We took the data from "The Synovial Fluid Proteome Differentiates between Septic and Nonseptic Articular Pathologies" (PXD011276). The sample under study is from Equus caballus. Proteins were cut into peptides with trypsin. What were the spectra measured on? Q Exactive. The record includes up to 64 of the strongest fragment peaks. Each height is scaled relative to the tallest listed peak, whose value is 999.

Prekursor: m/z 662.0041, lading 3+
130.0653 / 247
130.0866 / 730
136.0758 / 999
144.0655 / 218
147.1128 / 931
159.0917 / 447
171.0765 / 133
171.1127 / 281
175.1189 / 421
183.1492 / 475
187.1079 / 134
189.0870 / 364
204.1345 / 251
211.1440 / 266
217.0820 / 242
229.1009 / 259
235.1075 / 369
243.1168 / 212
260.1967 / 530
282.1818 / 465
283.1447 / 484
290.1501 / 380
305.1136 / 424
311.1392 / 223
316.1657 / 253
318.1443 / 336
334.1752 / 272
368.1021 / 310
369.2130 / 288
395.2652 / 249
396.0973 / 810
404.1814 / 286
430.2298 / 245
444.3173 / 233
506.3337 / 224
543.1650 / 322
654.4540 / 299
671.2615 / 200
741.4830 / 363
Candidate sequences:
1. C[+39.9949]DHFKPMSTGVSPLALIK	about even
Observed mass: 1982.990 Da
Peak annotations: {"y1-NH3": 130.0866, "y1": 147.1128, "y2": 260.1967, "internal-PLA": 282.1818, "a3": 368.1021, "internal-SPLA": 369.2130, "internal-PLAL": 395.2652, "b3": 396.0973, "y4": 444.3173, "b4": 543.1650, "y6": 654.4540, "b5": 671.2615, "y7": 741.4830}